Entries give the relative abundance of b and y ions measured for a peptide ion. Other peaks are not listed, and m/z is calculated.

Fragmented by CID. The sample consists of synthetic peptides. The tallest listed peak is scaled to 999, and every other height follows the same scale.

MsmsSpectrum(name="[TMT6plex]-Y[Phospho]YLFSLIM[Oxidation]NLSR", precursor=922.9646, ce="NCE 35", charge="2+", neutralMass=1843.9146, masses=[262.151, 375.235, 431.744, 473.200, 475.260, 489.278, 605.337, 636.313, 686.868, 749.397, 862.482, 896.416, 949.514, 983.448, 1096.582, 1209.666, 1356.651, 1372.729, 1470.694, 1583.778, 1670.810], heights=[20, 120, 20, 340, 20, 320, 50, 500, 100, 749, 280, 999, 509, 160, 539, 879, 160, 220, 290, 100, 90], ann=["y(2)", "y(3)", "y(7)(2+)", "b(1)", "y(8)(2+)", "y(4)", "y(10)(2+)", "y(5)", "y(11)(2+)", "y(6)", "y(7)", "b(4)", "y(8)", "b(5)", "y(9)", "y(10)", "b(8)", "y(11)", "b(9)", "b(10)", "b(11)"])

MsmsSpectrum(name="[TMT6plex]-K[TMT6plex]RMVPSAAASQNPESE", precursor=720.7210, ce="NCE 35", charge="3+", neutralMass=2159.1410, masses=[235.092, 461.188, 487.323, 575.231, 614.884, 650.402, 685.921, 703.289, 729.437, 793.466, 850.488, 963.535, 1007.051], heights=[10, 90, 20, 20, 20, 30, 110, 10, 30, 200, 999, 190, 10], ann=["y(2)", "y(4)", "b(4)(2+)", "y(5)", "b(7)(2+)", "b(8)(2+)", "b(9)(2+)", "y(6)", "b(10)(2+)", "b(11)(2+)", "b(12)(2+)", "b(14)(2+)", "b(15)(2+)"])

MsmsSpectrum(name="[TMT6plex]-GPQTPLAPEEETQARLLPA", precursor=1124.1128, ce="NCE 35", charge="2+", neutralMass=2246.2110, masses=[512.303, 569.377, 613.351, 640.414, 710.403, 768.473, 823.488, 869.520, 894.525, 917.978, 974.521, 981.021, 998.563, 1031.062, 1079.589, 1127.605, 1249.663, 1256.648, 1353.701, 1378.705, 1424.738, 1479.753, 1537.822, 1607.811, 1634.875, 1678.849, 1735.922, 1961.034], heights=[120, 110, 250, 20, 10, 20, 240, 140, 450, 250, 170, 20, 110, 999, 30, 70, 70, 20, 589, 80, 170, 20, 30, 20, 480, 10, 60, 40], ann=["b(3)", "y(5)", "b(4)", "y(6)", "b(5)", "y(7)", "b(6)", "y(8)", "b(7)", "b(15)(2+)", "b(16)(2+)", "y(18)(2+)", "y(9)", "b(17)(2+)", "b(18)(2+)", "y(10)", "b(10)", "y(11)", "y(12)", "b(11)", "y(13)", "b(12)", "y(14)", "b(13)", "y(15)", "b(14)", "y(16)", "y(18)"])

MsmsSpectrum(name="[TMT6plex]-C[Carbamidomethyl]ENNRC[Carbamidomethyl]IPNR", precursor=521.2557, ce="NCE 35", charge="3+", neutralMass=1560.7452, masses=[175.119, 193.611, 289.162, 330.168, 386.215, 390.201, 408.219, 452.219, 465.240, 499.299, 522.262, 532.234, 586.783, 588.776, 633.286, 637.303, 659.329, 694.324, 747.329, 815.430], heights=[130, 20, 30, 20, 390, 190, 90, 260, 70, 450, 10, 230, 60, 490, 120, 50, 250, 999, 60, 20], ann=["y(1)", "y(3)(2+)", "y(2)", "y(5)(2+)", "y(3)", "b(1)", "y(6)(2+)", "b(5)(2+)", "y(7)(2+)", "y(4)", "y(8)(2+)", "b(6)(2+)", "y(9)(2+)", "b(7)(2+)", "b(3)", "b(8)(2+)", "y(5)", "b(9)(2+)", "b(4)", "y(6)"])

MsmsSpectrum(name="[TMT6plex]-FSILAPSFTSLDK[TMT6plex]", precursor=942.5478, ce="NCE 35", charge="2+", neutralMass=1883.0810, masses=[376.276, 377.239, 464.271, 491.303, 577.355, 604.387, 690.439, 691.419, 761.476, 792.466, 858.529, 945.561, 1026.567, 1092.629, 1123.620, 1193.677, 1194.657, 1280.709, 1307.741, 1393.793, 1420.825, 1507.857, 1508.820], heights=[330, 180, 290, 70, 539, 40, 829, 330, 909, 90, 10, 20, 70, 30, 999, 50, 529, 20, 330, 20, 60, 110, 290], ann=["y(1)", "b(1)", "b(2)", "y(2)", "b(3)", "y(3)", "b(4)", "y(4)", "b(5)", "y(5)", "b(6)", "b(7)", "y(7)", "b(8)", "y(8)", "b(9)", "y(9)", "b(10)", "y(10)", "b(11)", "y(11)", "y(12)", "b(12)"])

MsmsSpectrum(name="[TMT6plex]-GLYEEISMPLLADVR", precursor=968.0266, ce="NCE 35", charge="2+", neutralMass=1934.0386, masses=[274.187, 287.192, 400.276, 563.339, 692.382, 783.472, 821.424, 914.513, 934.508, 1001.545, 1021.540, 1114.629, 1152.581, 1243.672, 1362.718, 1372.714, 1475.802, 1535.777, 1546.839, 1661.866, 1760.934], heights=[300, 100, 300, 300, 699, 699, 999, 300, 650, 549, 699, 450, 699, 350, 200, 250, 150, 250, 50, 949, 50], ann=["y(2)", "b(1)", "b(2)", "b(3)", "b(4)", "y(7)", "b(5)", "y(8)", "b(6)", "y(9)", "b(7)", "y(10)", "b(8)", "y(11)", "b(10)", "y(12)", "b(11)", "y(13)", "b(12)", "b(13)", "b(14)"])

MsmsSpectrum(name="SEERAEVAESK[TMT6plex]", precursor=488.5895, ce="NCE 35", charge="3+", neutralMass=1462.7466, masses=[188.642, 217.082, 232.158, 251.616, 296.679, 332.197, 346.124, 351.656, 376.276, 381.732, 401.190, 436.709, 446.253, 463.308, 481.771, 501.230, 502.226, 544.746, 559.822, 573.263, 592.350, 624.343, 663.387, 688.865, 702.305, 762.456, 801.374, 872.411, 1001.453], heights=[20, 40, 50, 10, 140, 120, 10, 40, 619, 100, 310, 569, 80, 999, 70, 639, 130, 559, 30, 50, 410, 80, 100, 20, 140, 10, 300, 210, 20], ann=["y(1)(2+)", "b(2)", "y(2)(2+)", "b(4)(2+)", "y(3)(2+)", "y(4)(2+)", "b(3)", "b(6)(2+)", "y(1)", "y(5)(2+)", "b(7)(2+)", "b(8)(2+)", "y(6)(2+)", "y(2)", "y(7)(2+)", "b(9)(2+)", "b(4)", "b(10)(2+)", "y(8)(2+)", "b(5)", "y(3)", "y(9)(2+)", "y(4)", "y(10)(2+)", "b(6)", "y(5)", "b(7)", "b(8)", "b(9)"])

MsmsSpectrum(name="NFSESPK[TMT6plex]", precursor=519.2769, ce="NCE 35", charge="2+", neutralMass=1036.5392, masses=[262.119, 349.151, 376.276, 388.721, 462.255, 473.328, 478.193, 560.361, 565.225, 689.403, 776.435], heights=[302, 70, 93, 23, 93, 999, 279, 558, 372, 232, 604], ann=["b(2)", "b(3)", "y(1)", "y(5)(2+)", "y(6)(2+)", "y(2)", "b(4)", "y(3)", "b(5)", "y(4)", "y(5)"])

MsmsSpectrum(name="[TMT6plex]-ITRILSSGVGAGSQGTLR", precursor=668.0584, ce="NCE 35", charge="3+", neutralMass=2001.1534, masses=[288.203, 300.705, 331.185, 343.254, 357.247, 359.696, 389.251, 395.214, 413.789, 423.725, 444.302, 446.272, 457.305, 473.259, 500.821, 501.770, 529.332, 545.286, 574.331, 578.866, 588.802, 600.403, 607.377, 642.896, 645.344, 661.363, 671.406, 701.886, 713.487, 714.922, 718.384, 778.952, 779.937, 789.421, 807.462, 826.571, 830.460, 846.443, 857.986, 913.603, 914.528, 945.511, 1000.635, 1002.533, 1057.657, 1089.565, 1156.725, 1176.597, 1213.747, 1284.784, 1289.681, 1341.805, 1402.765, 1428.837], heights=[234, 182, 26, 130, 52, 39, 39, 26, 104, 52, 65, 208, 91, 78, 130, 52, 519, 91, 143, 454, 78, 91, 415, 558, 91, 195, 143, 143, 52, 208, 545, 376, 130, 324, 402, 363, 350, 999, 818, 169, 480, 130, 39, 169, 143, 130, 104, 143, 39, 26, 39, 13, 39, 13], ann=["y(2)", "b(3)(2+)", "y(6)(2+)", "b(1)", "b(4)(2+)", "y(7)(2+)", "y(3)", "y(8)(2+)", "b(5)(2+)", "y(9)(2+)", "b(2)", "y(4)", "b(6)(2+)", "y(10)(2+)", "b(7)(2+)", "y(11)(2+)", "b(8)(2+)", "y(12)(2+)", "y(5)", "b(9)(2+)", "y(13)(2+)", "b(3)", "b(10)(2+)", "b(11)(2+)", "y(14)(2+)", "y(6)", "b(12)(2+)", "y(15)(2+)", "b(4)", "b(13)(2+)", "y(7)", "b(14)(2+)", "y(16)(2+)", "y(8)", "b(15)(2+)", "b(5)", "y(17)(2+)", "y(9)", "b(16)(2+)", "b(6)", "b(17)(2+)", "y(10)", "b(7)", "y(11)", "b(8)", "y(12)", "b(9)", "y(13)", "b(10)", "b(11)", "y(14)", "b(12)", "y(15)", "b(13)"])

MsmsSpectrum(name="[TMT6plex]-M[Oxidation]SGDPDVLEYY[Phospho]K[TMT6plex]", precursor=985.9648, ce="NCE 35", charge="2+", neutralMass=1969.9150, masses=[376.276, 377.206, 619.305, 636.286, 782.369, 848.366, 911.411, 947.434, 1024.495, 1060.518, 1123.564, 1189.561, 1238.591, 1335.644, 1352.624, 1507.692, 1594.724, 1595.654], heights=[50, 20, 50, 549, 120, 120, 20, 80, 80, 30, 230, 60, 60, 999, 20, 20, 40, 30], ann=["y(1)", "b(1)", "y(2)", "b(4)", "y(3)", "b(6)", "y(4)", "b(7)", "y(5)", "b(8)", "y(6)", "b(9)", "y(7)", "y(8)", "b(10)", "y(10)", "y(11)", "b(11)"])

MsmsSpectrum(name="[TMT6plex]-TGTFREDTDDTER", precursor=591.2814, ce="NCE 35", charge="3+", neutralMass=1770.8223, masses=[175.119, 304.162, 331.218, 388.239, 396.732, 405.209, 461.253, 489.287, 490.694, 518.767, 520.236, 568.744, 569.291, 626.804, 635.263, 636.355, 684.317, 692.802, 721.313, 734.841, 736.311, 799.363, 851.338, 980.380], heights=[50, 10, 10, 20, 50, 370, 60, 80, 20, 659, 270, 30, 10, 599, 90, 70, 999, 10, 40, 100, 260, 380, 50, 40], ann=["y(1)", "y(2)", "b(1)", "b(2)", "b(5)(2+)", "y(3)", "b(6)(2+)", "b(3)", "y(8)(2+)", "b(7)(2+)", "y(4)", "y(9)(2+)", "b(8)(2+)", "b(9)(2+)", "y(5)", "b(4)", "b(10)(2+)", "y(11)(2+)", "y(12)(2+)", "b(11)(2+)", "y(6)", "b(12)(2+)", "y(7)", "y(8)"])

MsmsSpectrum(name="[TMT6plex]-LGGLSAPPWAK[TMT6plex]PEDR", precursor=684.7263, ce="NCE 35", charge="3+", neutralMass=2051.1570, masses=[290.146, 343.254, 400.276, 437.253, 457.297, 472.772, 516.241, 565.811, 570.381, 614.338, 657.413, 662.864, 698.383, 728.450, 741.899, 768.969, 798.441, 817.495, 825.503, 826.952, 855.462, 873.499, 882.016, 939.530, 944.536, 1108.635, 1130.616, 1179.672, 1227.668, 1324.721, 1482.790, 1536.930], heights=[200, 140, 50, 30, 120, 80, 320, 70, 160, 160, 450, 999, 100, 639, 100, 599, 60, 20, 30, 50, 330, 90, 739, 949, 110, 10, 50, 30, 130, 110, 10, 20], ann=["y(2)", "b(1)", "b(2)", "y(5)(2+)", "b(3)", "y(6)(2+)", "y(4)", "y(7)(2+)", "b(4)", "y(8)(2+)", "b(5)", "y(9)(2+)", "y(10)(2+)", "b(6)", "y(11)(2+)", "b(11)(2+)", "y(12)(2+)", "b(12)(2+)", "b(7)", "y(13)(2+)", "y(14)(2+)", "y(5)", "b(13)(2+)", "b(14)(2+)", "y(6)", "b(9)", "y(7)", "b(10)", "y(8)", "y(9)", "y(11)", "b(11)"])